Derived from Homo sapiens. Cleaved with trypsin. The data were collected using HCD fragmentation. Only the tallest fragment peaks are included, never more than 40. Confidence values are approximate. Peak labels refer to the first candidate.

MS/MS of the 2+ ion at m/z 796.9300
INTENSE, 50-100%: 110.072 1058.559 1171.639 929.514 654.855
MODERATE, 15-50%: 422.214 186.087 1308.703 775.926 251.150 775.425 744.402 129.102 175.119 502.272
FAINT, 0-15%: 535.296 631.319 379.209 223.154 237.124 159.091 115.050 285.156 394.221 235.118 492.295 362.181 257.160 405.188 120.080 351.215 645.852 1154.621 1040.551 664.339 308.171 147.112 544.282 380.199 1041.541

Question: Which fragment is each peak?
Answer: 175.119 [y1 +R], 502.272 [y4 +QAQ], 631.319 [y5 +E], 744.402 [y6 +I], 929.514 [y8 +GK], 1058.559 [y9 +E], 1171.639 [y10 +L], 1308.703 [y11 +H], 654.855 [y11++], 115.050 [b1 +[Carbamyl]-A], 186.087 [b2 +A], 285.156 [b3 +V], 422.214 [b4 +H], 535.296 [b5 +L], 664.339 [b6 +E], 1040.551 [y9-H2O], 1041.541 [y9-NH3], 1154.621 [y10-NH3], 257.160 [a3], 394.221 [a4], 223.154 [HL-CO internal], 251.150 [HL internal], 308.171 [AVH internal], 110.072 [immonium H]

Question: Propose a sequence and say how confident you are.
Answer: [Carbamyl]-AAVHLEGKIEQAQR
Match probability: 99%

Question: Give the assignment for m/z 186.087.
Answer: m/z 186.087 is assigned as b2, that is, the first 2 residues (AA), charge 1+.